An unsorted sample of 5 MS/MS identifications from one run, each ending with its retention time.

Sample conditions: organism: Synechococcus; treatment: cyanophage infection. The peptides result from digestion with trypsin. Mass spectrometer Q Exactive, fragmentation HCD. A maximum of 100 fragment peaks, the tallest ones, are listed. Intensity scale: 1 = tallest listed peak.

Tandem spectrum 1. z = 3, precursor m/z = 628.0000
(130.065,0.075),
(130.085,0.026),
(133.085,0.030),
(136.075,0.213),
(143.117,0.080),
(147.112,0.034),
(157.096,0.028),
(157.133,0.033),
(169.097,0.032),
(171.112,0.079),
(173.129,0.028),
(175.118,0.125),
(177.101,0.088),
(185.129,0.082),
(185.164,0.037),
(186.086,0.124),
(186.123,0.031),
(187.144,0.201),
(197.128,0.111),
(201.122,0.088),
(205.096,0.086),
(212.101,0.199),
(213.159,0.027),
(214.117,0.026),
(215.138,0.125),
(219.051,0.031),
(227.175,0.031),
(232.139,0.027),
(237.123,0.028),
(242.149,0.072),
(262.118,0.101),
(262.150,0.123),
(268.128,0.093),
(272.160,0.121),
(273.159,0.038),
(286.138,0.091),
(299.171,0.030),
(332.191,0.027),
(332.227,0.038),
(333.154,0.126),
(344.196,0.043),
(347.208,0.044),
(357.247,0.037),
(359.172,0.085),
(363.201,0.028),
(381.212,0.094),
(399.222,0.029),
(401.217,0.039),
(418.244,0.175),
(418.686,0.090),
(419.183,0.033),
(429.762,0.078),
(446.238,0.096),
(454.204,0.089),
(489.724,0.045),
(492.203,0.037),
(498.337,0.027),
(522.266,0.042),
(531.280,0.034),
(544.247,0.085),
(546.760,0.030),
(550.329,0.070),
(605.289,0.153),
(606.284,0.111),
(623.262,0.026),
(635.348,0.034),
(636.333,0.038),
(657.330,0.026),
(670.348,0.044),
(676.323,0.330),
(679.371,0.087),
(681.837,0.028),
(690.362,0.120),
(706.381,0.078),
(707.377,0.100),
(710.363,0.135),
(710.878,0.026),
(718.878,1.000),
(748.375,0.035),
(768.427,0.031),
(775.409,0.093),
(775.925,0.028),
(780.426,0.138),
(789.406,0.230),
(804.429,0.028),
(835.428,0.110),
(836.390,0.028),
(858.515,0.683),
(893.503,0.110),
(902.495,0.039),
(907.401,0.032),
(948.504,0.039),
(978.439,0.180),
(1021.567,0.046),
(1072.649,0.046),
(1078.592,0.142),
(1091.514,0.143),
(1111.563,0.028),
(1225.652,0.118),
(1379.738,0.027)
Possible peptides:
1) AGFGLPNFGQLTEAFK[Carbamidomethyl]K (prob. 0.90)
Assignments:
mz,ion
130.085,y1-17
147.112,y1
262.118,internal-GFG
299.171,internal-GQL
332.227,y2
333.154,b4
359.172,internal-PNF
418.244,a5
446.238,b5
531.280,y9-17^2+
544.247,internal-PNFGQ
550.329,y4
657.330,b7
670.348,y11^2+
679.371,y5
710.363,y12-17^2+
718.878,y12^2+
775.409,y13^2+
780.426,y6
893.503,y7
1021.567,y8
1078.592,y9
1225.652,y10
Elution time: 220.6 minutes

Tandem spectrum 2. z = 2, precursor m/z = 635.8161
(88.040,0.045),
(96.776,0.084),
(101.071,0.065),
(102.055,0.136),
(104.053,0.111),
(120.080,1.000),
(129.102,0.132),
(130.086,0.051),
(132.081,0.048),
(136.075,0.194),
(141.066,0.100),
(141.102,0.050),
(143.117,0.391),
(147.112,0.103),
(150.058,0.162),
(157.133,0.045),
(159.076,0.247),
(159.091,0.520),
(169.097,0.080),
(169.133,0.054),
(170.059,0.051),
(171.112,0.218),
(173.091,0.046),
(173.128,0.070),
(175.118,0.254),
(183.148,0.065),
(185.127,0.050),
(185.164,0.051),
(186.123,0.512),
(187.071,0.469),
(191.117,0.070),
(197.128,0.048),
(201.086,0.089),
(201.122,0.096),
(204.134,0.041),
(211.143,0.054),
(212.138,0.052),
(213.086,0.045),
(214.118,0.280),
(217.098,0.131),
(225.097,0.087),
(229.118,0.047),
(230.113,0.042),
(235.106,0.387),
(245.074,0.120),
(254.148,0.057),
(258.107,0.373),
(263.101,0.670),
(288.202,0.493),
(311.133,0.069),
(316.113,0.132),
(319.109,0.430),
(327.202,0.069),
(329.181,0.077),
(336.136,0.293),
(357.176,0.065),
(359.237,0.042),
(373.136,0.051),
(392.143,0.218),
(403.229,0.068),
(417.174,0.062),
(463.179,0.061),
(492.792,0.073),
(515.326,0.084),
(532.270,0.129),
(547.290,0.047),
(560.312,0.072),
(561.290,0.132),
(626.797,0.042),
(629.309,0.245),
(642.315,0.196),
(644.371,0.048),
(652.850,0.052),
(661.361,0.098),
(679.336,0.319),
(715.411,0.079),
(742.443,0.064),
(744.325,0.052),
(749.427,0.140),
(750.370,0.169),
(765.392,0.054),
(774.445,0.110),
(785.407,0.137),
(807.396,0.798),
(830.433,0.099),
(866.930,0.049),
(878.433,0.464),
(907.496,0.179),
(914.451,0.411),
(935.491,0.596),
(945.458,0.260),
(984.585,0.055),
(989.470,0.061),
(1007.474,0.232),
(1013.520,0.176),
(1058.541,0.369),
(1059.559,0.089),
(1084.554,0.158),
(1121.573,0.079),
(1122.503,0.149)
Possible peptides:
1) GEAVERPPVWM (prob. 0.99)
Assignments:
mz,ion
102.055,E immonium
104.053,M immonium
150.058,y1
159.076,a2
159.091,W immonium
187.071,b2
230.113,a3
258.107,b3
329.181,a4
336.136,y2
357.176,b4
561.290,b10^2+
629.309,y5
642.315,b6
785.407,y6
907.496,a9
914.451,y7
935.491,b9
1013.520,y8
1084.554,y9
1121.573,b10
Elution time: 161.7 minutes

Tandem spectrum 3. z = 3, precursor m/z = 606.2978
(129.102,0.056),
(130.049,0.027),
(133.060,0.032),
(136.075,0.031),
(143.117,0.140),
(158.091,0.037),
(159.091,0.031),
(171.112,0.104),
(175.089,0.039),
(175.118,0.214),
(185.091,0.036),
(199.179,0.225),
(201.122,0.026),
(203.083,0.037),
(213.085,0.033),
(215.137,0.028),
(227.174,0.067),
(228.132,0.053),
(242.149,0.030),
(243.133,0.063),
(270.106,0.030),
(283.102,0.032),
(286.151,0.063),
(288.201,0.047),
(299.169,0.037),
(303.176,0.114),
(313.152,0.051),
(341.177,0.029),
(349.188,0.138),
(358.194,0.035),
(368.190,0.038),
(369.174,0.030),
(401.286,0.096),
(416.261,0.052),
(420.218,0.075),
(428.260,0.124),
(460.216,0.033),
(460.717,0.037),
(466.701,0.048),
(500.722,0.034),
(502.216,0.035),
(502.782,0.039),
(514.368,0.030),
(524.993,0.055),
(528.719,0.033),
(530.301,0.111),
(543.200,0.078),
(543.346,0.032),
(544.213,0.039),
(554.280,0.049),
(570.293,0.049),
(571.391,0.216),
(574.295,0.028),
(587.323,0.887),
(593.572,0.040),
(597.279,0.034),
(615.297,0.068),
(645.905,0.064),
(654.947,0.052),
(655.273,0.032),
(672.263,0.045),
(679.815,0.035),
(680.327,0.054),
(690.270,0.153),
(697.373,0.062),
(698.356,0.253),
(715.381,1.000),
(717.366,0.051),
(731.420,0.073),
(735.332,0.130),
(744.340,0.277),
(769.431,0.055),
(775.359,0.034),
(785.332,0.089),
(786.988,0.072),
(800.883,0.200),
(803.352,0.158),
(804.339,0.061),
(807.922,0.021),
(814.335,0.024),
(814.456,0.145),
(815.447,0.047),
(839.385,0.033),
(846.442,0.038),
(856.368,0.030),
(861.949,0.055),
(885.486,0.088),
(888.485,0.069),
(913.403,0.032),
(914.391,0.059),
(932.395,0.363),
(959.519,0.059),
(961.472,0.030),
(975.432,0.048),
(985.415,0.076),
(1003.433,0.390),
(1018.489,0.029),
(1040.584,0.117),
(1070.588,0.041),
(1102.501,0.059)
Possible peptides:
1) FPSQN[Deamidated]DLEAVQGNIQR (prob. 0.95)
Assignments:
mz,ion
143.117,internal-AV-28
158.091,y1-17
171.112,internal-AV
175.118,y1
185.091,internal-PS
215.137,internal-LE-28
228.132,internal-VQ
242.149,internal-IQ
243.133,internal-LE
286.151,y2-17
299.169,internal-AVQ
303.176,y2
313.152,internal-PSQ
358.194,y6^2+
416.261,y3
460.216,b4
530.301,y4
543.200,internal-PSQN[Deamidated]D
570.293,y5-17
587.323,y5
672.263,b6-18
690.270,b6
698.356,y6-17
715.381,y6
775.359,a7
803.352,b7
814.456,y7
885.486,y8
914.391,b8-18
932.395,b8
975.432,a9
985.415,b9-18
1003.433,b9
1102.501,b10
Elution time: 145.8 minutes

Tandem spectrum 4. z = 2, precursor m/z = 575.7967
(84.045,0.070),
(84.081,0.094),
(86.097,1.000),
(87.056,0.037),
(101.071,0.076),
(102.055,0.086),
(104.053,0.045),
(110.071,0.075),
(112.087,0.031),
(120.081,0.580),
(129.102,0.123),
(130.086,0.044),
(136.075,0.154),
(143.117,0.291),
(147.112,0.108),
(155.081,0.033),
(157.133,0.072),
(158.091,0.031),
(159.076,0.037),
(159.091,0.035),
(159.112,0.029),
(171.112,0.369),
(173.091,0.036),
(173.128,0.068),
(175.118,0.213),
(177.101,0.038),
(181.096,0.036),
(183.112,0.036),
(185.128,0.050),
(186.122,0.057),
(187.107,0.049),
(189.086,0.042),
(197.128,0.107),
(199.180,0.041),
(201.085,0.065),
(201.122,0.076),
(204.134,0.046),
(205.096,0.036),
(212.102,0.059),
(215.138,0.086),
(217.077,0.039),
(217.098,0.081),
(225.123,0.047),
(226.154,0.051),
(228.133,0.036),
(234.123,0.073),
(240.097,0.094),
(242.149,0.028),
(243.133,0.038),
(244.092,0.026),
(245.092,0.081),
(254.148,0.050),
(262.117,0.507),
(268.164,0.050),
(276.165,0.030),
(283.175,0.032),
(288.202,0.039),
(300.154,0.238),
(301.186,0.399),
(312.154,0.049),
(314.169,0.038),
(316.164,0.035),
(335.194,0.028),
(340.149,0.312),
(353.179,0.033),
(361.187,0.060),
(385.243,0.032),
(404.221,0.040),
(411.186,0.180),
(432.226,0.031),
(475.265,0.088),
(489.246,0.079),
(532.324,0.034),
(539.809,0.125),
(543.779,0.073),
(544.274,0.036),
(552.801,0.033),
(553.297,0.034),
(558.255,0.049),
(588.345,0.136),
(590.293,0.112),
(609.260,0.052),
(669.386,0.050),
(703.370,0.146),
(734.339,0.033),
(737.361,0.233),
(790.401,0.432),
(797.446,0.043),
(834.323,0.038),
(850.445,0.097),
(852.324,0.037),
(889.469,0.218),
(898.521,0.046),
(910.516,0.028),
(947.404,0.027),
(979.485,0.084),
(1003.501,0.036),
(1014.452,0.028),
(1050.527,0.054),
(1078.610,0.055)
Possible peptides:
1) FNVSDLAQTR (prob. 0.99)
Assignments:
mz,ion
84.045,Q-17 immonium
86.097,L/I immonium
87.056,N immonium
101.071,Q immonium
112.087,R-17 immonium
120.081,F immonium
158.091,y1-17
175.118,y1
234.123,a2
245.092,b2-17
262.117,b2
276.165,y2
300.154,internal-DLA
361.187,b3
404.221,y3
475.265,y4
588.345,y5
703.370,y6
790.401,y7
889.469,y8
Elution time: 146.0 minutes

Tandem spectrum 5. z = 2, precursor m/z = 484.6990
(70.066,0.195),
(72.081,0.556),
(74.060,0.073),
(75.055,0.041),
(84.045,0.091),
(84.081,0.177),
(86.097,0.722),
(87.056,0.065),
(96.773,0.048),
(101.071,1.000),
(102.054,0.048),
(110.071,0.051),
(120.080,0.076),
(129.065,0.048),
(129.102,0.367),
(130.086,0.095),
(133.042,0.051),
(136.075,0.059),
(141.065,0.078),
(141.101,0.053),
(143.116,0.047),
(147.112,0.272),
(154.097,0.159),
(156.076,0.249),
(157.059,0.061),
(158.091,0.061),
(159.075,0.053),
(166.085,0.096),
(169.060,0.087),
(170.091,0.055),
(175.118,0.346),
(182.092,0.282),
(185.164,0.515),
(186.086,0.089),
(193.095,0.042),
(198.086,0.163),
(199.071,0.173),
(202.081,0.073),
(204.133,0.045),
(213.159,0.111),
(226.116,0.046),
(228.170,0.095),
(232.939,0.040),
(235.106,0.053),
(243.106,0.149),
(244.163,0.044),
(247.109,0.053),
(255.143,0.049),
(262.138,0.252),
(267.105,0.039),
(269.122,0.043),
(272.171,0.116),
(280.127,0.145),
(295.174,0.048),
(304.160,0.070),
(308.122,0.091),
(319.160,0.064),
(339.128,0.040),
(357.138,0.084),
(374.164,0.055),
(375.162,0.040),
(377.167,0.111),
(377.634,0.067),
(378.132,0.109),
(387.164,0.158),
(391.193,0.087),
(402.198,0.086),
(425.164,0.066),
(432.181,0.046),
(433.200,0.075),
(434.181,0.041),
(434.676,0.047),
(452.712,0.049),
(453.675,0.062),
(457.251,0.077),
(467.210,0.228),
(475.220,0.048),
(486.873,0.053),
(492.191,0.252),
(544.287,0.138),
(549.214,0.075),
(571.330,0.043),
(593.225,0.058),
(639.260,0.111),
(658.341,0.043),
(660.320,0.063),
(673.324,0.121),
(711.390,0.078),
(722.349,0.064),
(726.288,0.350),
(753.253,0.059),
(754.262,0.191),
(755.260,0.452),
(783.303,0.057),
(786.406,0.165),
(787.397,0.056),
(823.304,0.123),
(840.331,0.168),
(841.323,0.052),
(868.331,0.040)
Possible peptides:
1) [Carbamidomethyl]-ANSFDDDK (prob. 0.90)
Assignments:
mz,ion
84.081,K-17 immonium
87.056,N immonium
101.071,a1
120.080,F immonium
129.065,b1
129.102,y1-18
130.086,y1-17
147.112,y1
243.106,b2
262.138,y2
377.167,y3
492.191,y4
639.260,y5
726.288,y6
823.304,y7-17
840.331,y7
Elution time: 55.3 minutes